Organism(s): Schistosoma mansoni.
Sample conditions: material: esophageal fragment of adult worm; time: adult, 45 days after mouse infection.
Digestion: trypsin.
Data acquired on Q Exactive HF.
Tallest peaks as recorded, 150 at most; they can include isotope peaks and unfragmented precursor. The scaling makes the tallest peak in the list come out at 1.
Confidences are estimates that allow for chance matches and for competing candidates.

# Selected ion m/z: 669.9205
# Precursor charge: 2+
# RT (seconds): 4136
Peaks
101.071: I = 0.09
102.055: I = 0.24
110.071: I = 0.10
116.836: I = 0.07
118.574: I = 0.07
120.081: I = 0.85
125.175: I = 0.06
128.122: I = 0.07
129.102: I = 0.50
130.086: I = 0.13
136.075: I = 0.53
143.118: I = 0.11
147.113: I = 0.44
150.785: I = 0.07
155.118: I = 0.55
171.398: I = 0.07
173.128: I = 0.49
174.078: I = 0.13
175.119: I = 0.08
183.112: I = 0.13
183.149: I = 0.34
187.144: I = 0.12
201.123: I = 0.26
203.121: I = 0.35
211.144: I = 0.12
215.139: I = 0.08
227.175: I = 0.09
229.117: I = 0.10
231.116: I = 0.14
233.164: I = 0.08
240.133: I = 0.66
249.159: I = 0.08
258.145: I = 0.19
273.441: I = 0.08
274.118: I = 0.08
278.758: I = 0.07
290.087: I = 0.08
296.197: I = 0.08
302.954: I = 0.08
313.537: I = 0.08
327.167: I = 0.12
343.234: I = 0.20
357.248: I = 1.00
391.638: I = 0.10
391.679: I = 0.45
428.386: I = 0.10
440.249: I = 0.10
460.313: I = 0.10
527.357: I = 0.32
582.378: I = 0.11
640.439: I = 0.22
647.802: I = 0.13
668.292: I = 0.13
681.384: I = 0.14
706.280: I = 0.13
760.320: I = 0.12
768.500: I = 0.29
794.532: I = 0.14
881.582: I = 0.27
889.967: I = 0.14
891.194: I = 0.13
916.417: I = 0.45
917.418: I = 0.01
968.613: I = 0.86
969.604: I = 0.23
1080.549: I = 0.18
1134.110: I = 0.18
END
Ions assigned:
* 101.071 = imm(Q)
* 129.102 = y1-H2O
* 130.086 = y1-NH3
* 147.113 = y1
* 173.128 = a2
* 183.112 = b2-H2O
* 201.123 = b2
* 240.133 = b3-H2O
* 258.145 = b3
* 357.248 = y3
* 440.249 = b5-H2O
* 527.357 = y5
* 640.439 = y6
* 768.500 = y7
* 881.582 = y8
* 968.613 = y9
Putative peptide: LSGLSIQIGLPIK, probability 99%
Modifications: none
Formula: C62H111N15O17
Theoretical neutral mass: 1337.8282 Da
Cleavages seen: 9 of 12
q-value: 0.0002
Observed mass: 1337.826 Da